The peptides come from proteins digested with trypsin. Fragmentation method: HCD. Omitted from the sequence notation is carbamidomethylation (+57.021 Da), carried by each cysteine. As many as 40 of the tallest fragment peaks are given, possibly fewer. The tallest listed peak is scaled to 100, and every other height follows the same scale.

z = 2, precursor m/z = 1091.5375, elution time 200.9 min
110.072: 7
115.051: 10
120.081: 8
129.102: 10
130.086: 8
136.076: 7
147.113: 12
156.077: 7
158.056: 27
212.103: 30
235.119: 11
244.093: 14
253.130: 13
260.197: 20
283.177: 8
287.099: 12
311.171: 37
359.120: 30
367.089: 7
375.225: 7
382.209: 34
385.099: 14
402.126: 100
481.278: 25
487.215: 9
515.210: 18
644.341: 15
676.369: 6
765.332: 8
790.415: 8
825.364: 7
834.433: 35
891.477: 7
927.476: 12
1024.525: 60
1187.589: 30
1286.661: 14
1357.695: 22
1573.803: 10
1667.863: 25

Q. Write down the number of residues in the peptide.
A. Peptide length = 19 residues.

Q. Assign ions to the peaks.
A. y1 +K at 147.11 | y2 +L at 260.20 | y3 +D at 375.23 | y6 +GMI at 676.37 | y7 +N at 790.42 | y8 +H at 927.48 | y9 +P at 1024.53 | y10 +Y at 1187.59 | y11 +V at 1286.66 | y12 +A at 1357.70 | y15 +PNV at 1667.86 | y15^2+ at 834.43 | b1 +[Carbamyl]-N at 158.06 | b2 +E at 287.10 | b3 +D at 402.13 | b4 +I at 515.21 | y1-H2O at 129.10 | y1-NH3 at 130.09 | b3-NH3 at 385.10 | a4 at 487.22 | PN internal at 212.10 | PH internal at 235.12 | PNV internal at 311.17 | PNVA internal at 382.21 | PNVAV internal at 481.28 | PNVAVY internal at 644.34 | immonium H at 110.07 | immonium Y at 136.08

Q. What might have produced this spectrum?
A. [Carbamyl]-NEDIPNVAVYPHNGMIDLK 99%

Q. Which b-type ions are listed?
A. b1, b2, b3 and b4.

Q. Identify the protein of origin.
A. Sodium/potassium-transporting ATPase subunit beta-3 (ATP1B3, P54709), residues 195 to 213.